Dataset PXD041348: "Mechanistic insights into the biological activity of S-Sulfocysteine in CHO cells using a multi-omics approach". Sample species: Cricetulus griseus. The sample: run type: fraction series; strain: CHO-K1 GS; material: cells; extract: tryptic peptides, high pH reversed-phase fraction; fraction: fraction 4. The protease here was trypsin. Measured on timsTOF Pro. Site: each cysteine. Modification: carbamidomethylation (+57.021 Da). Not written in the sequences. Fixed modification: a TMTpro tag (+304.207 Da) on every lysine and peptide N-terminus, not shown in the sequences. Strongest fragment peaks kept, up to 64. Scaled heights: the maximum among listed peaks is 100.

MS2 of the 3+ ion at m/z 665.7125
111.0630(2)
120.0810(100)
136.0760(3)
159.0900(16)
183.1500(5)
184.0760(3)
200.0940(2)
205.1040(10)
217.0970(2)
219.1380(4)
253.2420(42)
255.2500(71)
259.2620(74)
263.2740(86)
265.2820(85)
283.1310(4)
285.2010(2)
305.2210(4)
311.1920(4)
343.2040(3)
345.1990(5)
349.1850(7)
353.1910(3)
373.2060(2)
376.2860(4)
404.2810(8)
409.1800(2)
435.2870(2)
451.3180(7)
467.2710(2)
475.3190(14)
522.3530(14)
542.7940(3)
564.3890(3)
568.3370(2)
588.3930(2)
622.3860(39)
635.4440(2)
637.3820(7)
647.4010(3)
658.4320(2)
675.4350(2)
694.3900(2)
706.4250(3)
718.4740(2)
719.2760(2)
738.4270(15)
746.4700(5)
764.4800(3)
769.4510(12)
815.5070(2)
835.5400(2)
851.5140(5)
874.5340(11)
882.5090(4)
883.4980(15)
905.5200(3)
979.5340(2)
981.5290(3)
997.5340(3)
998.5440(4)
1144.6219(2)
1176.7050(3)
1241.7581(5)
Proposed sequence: VAFFNNFLTDAK - 99%
Monoisotopic mass: 1994.1122 Da | Precursor error: +1.7 ppm | Explained intensity: 33% | Backbone bonds with an ion: 11 of 11 | Measured neutral mass: 1994.116 Da | Specificity: one end was not made by the enzyme
Marked peaks: 451.32 (y1) | 522.35 (y2) | 637.38 (y3) | 738.43 (y4) | 851.51 (y5) | 404.28 (b1) | 475.32 (b2) | 622.39 (b3) | 769.45 (b4) | 883.50 (b5) | 997.53 (b6) | 1144.62 (b7) | 979.53 (b6-H2O) | 376.29 (a1) | 120.08 (F immonium)